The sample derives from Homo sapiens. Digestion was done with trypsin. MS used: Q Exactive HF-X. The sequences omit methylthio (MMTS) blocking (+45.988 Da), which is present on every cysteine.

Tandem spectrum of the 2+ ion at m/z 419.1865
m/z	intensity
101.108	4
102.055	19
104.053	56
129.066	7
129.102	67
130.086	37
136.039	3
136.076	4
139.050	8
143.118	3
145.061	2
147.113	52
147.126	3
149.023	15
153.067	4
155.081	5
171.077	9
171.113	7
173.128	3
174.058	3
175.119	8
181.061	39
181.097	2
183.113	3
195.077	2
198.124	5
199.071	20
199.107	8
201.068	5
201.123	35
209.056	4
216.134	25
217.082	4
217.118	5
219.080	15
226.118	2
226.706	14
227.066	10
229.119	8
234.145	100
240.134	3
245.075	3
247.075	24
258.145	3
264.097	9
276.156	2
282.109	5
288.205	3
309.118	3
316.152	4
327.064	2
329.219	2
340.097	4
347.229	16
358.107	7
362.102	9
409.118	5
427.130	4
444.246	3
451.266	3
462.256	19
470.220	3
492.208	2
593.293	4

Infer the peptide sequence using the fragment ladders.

The neutral mass is 836.358 Da for the 2+ precursor at m/z 419.1865.

With water plus a proton (19.018) as the starting point, the y ladder from the C-terminus reads:
y1 147.113: +128.095 = K
y2 234.145: +87.032 = S
y3 347.229: +113.084 = L/I
y4 462.256: +115.027 = D
y5 593.293: +131.037 = M
Step from the final y ion to the whole peptide (MH+): 244.07 = a mass that would fit D + E, or M(+15.99) + P

That gives (244.07 Da)MDLSK; these steps do not settle the rest. Read L as L or I.

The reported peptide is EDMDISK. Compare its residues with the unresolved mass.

244.07 Da is ED, whose residues add up to 244.070.
The peptide's calculated mass is 836.359 Da.

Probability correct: 99%
Matched peaks: 234.15 y2; 129.10 y1-H2O; 104.05 M immonium; 147.11 y1; 130.09 y1-NH3; 201.12 internal IS; 216.13 y2-H2O; 247.08 internal DM; 462.26 y4; 102.06 a1; 347.23 y3; 219.08 internal DM-CO; 227.07 b2-H2O; 362.10 internal DMD; 229.12 internal DI; 358.11 b3-H2O; 217.12 y2-NH3; 217.08 a2; 593.29 y5; 316.15 internal DIS; 101.11 K immonium; 444.25 y4-H2O; 183.11 internal IS-H2O; 245.08 b2; 173.13 internal IS-CO; 329.22 y3-H2O